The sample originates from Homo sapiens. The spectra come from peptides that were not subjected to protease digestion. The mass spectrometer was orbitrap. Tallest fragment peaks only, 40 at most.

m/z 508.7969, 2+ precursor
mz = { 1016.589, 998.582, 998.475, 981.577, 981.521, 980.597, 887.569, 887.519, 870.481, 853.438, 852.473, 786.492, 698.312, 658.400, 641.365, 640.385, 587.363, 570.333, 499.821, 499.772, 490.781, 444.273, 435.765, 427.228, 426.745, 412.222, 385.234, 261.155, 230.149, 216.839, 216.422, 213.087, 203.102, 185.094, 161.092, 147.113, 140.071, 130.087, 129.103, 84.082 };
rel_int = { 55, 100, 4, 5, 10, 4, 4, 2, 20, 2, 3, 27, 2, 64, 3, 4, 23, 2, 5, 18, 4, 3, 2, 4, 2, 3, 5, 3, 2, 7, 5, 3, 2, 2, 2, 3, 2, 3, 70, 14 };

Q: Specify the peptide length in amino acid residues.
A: The peptide is 9 residues long.

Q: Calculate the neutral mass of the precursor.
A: From (m/z − 1.00728) × 2 we get 1015.579 Da.

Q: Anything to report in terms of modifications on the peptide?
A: No, none.

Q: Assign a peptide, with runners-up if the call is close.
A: ETKAGRINK (confidence 99%)

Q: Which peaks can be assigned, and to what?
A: Imm-K-NH3 = 84.08, y1-H2O = 129.10, y1-NH3 = 130.09, y1 = 147.11, a2 = 203.10, b2-H2O = 213.09, y2 = 261.16, y7-NH3²⁺ = 385.23, b4-H2O = 412.22, b8-NH3²⁺ = 427.23, y8-NH3²⁺ = 435.77, y8²⁺ = 444.27, y5-NH3 = 570.33, y5 = 587.36, y6-NH3 = 641.37, y6 = 658.40, y7 = 786.49, b8-H2O = 852.47, b8 = 870.48, p = 1016.59

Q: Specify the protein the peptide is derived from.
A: NADPH--cytochrome P450 reductase (POR, P16435), residues 479 to 487.

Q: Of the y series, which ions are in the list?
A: y1, y2, y5, y6, y7 and y8.

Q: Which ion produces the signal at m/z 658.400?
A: You are looking at y6 at m/z 658.400, which corresponds to the last 6 residues (AGRINK), charge 1+.

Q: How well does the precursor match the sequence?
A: Error in ppm: +1.8 (calculated m/z 508.7960).